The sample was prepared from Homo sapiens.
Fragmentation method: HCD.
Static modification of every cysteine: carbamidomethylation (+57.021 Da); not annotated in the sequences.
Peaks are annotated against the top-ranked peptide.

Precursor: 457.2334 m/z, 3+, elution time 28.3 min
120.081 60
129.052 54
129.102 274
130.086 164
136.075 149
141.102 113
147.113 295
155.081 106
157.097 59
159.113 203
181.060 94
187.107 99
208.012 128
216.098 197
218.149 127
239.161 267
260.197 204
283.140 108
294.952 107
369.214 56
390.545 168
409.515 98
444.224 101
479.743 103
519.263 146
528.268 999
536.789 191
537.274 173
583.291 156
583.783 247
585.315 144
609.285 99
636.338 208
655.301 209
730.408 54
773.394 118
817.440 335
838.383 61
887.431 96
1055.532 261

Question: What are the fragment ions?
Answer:
* 147.113 = y1
* 218.149 = y2
* 537.274 = y5
* 636.338 = y6
* 773.394 = y7
* 887.431 = y8
* 444.224 = y8++
* 479.743 = y9++
* 1055.532 = y10
* 528.268 = y10++
* 187.107 = b2
* 129.102 = y1-H2O
* 130.086 = y1-NH3
* 519.263 = y5-H2O
* 583.291 = y11-H2O++
* 583.783 = y11-NH3++
* 159.113 = a2
* 216.098 = SQ internal
* 283.140 = PAN internal

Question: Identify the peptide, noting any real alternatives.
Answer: VSQPANHVTSMAK
Est. probability: 0.99